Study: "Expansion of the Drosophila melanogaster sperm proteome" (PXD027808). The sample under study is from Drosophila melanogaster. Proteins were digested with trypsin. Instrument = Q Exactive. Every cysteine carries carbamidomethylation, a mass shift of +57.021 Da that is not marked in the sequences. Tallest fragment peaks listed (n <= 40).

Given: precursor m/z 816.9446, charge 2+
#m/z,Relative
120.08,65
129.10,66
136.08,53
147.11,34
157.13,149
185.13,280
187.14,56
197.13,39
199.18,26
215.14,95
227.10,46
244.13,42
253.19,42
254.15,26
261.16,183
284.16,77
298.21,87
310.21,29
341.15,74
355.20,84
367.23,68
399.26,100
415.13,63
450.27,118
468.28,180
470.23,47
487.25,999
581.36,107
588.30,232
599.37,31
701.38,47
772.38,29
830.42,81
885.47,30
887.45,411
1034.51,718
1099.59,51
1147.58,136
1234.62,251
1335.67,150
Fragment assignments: y1 +K at 147.11 | y2 +N at 261.16 | y4 +PE at 487.25 | y5 +T at 588.30 | y6 +L at 701.38 | y7 +E at 830.42 | y8 +G at 887.45 | y9 +F at 1034.51 | y10 +I at 1147.58 | y11 +S at 1234.62 | y12 +T at 1335.67 | b2 +AL at 185.13 | b3 +I at 298.21 | b4 +T at 399.26 | b6 +SI at 599.37 | y1-H2O at 129.10 | y2-NH3 at 244.13 | y4-NH3 at 470.23 | b5-H2O at 468.28 | b6-H2O at 581.36 | a2 at 157.13 | int IT-CO at 187.14 | int IT-H2O at 197.13 | int IT at 215.14 | int PE at 227.10 | int PEN at 341.15 | Imm-F at 120.08
Possible identities:
1. ALITSIFGELTPENK (0.99)
Mods: none | Chemical formula: C74H121N17O24 | Calculated mass: 1631.8770 Da | Mass error: -1.5 ppm | Backbone bonds with an ion: 12 of 14 | Order taken from the database: A1-L2, P12-E13